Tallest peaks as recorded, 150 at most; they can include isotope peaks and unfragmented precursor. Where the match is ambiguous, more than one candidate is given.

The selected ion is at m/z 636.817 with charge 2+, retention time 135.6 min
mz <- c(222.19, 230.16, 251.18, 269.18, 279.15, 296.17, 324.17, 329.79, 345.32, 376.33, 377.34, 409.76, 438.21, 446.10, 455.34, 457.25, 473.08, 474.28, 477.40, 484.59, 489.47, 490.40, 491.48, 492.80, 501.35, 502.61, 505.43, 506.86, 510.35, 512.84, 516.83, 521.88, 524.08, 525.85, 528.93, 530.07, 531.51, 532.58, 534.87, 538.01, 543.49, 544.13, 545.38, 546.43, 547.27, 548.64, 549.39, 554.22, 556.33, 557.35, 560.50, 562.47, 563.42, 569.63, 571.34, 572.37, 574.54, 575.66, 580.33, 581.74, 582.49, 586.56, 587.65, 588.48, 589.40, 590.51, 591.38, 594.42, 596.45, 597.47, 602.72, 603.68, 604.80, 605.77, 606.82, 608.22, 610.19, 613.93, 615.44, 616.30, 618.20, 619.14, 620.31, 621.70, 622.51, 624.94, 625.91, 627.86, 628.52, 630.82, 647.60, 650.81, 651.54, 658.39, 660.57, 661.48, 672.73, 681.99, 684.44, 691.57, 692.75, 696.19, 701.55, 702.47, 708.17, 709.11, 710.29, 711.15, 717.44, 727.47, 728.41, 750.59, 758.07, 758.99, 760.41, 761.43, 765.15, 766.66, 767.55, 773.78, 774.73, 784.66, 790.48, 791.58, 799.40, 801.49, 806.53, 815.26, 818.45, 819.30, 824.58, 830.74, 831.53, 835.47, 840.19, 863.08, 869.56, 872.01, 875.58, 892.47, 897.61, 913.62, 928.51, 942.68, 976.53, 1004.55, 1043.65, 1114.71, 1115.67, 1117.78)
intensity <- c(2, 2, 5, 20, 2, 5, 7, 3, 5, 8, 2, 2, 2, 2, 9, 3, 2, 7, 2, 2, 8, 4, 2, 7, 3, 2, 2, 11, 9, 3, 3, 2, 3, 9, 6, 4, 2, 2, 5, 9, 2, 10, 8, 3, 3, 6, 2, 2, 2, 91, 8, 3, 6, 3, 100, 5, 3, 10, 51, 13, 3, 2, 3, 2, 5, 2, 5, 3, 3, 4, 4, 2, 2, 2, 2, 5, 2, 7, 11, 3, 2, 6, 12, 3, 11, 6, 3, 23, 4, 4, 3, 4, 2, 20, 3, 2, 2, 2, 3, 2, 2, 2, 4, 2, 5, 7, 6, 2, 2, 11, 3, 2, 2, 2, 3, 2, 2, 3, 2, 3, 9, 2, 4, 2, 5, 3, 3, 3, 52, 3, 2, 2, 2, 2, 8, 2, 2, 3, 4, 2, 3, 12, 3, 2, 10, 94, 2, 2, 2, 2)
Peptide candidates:
- [+229.1629]-DEALC[+57.0215]WHL: 99%
Elemental formula: C54[13C]4H86N13[15N]O16S
Calculated mass: 1271.6171 Da
Share of listed intensity explained: 38%
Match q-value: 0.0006
Species: Homo sapiens
Order not shown by the fragments: none
Peak annotations: 251.18 is y2-H2O; 269.18 is y2; 345.32 is b1; 455.34 is y3; 474.28 is b2; 545.38 is b3; 546.43 is b3 M+1; 571.34 is b7++; 615.44 is y4; 616.30 is y4 M+1; 627.86 is precursor-H2O++; 658.39 is b4; 799.40 is y6; 818.45 is b5; 819.30 is b5 M+1; 928.51 is y7; 976.53 is a6; 1004.55 is b6

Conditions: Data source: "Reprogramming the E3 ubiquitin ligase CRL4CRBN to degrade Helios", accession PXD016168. The sample was prepared from Homo sapiens. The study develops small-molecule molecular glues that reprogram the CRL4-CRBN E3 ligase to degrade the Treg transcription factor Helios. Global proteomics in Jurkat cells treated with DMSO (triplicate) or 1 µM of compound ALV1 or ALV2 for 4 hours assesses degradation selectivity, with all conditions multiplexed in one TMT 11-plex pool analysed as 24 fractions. The sample: run type: fraction series; strain: Jurkat; material: cells; health: T-cell acute lymphoblastic leukemia cell line; time: 4 hours; tmt channels: vehicle (DMSO) x3, ALV1 1 µM, ALV2 1 µM; fraction: 19. For digestion, trypsin was used. These are CID spectra acquired on Orbitrap Fusion Lumos. Fragment m/z values are accurate only to about 0.5.